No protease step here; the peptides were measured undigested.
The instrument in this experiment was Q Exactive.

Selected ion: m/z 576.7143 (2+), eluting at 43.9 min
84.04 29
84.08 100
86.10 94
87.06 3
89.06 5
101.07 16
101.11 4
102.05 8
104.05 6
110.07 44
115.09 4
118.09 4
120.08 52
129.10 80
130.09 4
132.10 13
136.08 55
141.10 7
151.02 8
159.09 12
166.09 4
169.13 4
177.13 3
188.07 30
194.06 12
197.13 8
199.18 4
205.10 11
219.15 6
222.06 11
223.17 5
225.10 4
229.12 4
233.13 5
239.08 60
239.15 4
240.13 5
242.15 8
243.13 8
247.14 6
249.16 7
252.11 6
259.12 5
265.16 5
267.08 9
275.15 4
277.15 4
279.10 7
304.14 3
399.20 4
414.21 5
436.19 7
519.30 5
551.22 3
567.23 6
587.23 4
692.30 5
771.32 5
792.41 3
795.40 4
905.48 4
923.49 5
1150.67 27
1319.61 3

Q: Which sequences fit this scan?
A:
* CYDPSHNMW (95%)

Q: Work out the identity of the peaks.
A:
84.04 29 ?
84.08 100 ?
86.10 94 ?
87.06 3 Imm-N
89.06 5 ?
101.07 16 ?
101.11 4 ?
102.05 8 ?
104.05 6 Imm-M
110.07 44 Imm-H
115.09 4 ?
118.09 4 ?
120.08 52 ?
129.10 80 ?
130.09 4 ?
132.10 13 ?
136.08 55 Imm-Y
141.10 7 ?
151.02 8 ?
159.09 12 Imm-W
166.09 4 ?
169.13 4 ?
177.13 3 ?
188.07 30 ?
194.06 12 ?
197.13 8 ?
199.18 4 ?
205.10 11 y1
219.15 6 ?
222.06 11 ?
223.17 5 ?
225.10 4 ?
229.12 4 ?
233.13 5 ?
239.08 60 a2
239.15 4 ?
240.13 5 ?
242.15 8 ?
243.13 8 ?
247.14 6 ?
249.16 7 ?
252.11 6 ?
259.12 5 ?
265.16 5 ?
267.08 9 b2
275.15 4 ?
277.15 4 ?
279.10 7 ?
304.14 3 ?
399.20 4 ?
414.21 5 ?
436.19 7 int PSHN
519.30 5 ?
551.22 3 ?
567.23 6 int PSHNM
587.23 4 y4
692.30 5 ?
771.32 5 y6
792.41 3 ?
795.40 4 ?
905.48 4 ?
923.49 5 ?
1150.67 27 ?
1319.61 3 ?

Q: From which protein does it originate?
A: Kelch repeat and BTB domain-containing protein 6 (KBTBD6, Q86V97), residues 496 to 504 (shared; other genes: 1).

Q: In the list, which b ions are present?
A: b2.

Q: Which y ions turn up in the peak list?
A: y1, y4 and y6.